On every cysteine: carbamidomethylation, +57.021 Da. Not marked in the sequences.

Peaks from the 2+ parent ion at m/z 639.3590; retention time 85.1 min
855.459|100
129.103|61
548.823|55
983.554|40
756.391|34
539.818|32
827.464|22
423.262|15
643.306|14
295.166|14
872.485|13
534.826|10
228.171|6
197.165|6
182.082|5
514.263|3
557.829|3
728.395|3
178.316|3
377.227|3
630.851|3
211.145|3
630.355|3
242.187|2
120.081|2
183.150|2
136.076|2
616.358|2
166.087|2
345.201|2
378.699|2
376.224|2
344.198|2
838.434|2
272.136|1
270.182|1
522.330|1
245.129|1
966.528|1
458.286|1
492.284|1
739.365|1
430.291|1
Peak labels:
182.082 y1+ +Y
295.166 y2+ +L
423.262 y3+ +K
522.330 y4+ +V
272.136 b2+ +RD
514.263 b4+ +LE
643.306 b5+ +E
756.391 b6+ +L
378.699 b6++
855.459 b7+ +V
983.554 b8+ +K
492.284 b8++
548.823 b9++ +L
739.365 b6-NH3+
838.434 b7-NH3+
966.528 b8-NH3+
539.818 b9-H2O++
728.395 a6+
827.464 a7+
630.355 p-H2O++
630.851 p-NH3++
228.171 int(VK)
242.187 int(KL)
136.076 Imm-Y
Suggested sequence: RDLEELVKLY, probability 0.99
Chemical formula: C58H96N14O18
Precursor mass error: +0.6 ppm
Share of listed intensity explained: 75%
Backbone bonds with an ion: 7 of 9
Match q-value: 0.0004
Protein's organism: Homo sapiens
Measured neutral mass: 1276.703 Da
Residues the ladder does not order: R1-D2, L3-E4

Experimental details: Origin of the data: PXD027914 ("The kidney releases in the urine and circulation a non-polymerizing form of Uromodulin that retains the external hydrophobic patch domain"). The sample was taken from Homo sapiens. Recorded for this sample: method: Orbitrap Fusion Lumos, chymotrypsin digest, EThcD. enzyme=chymotrypsin. The fragments were produced by HCD.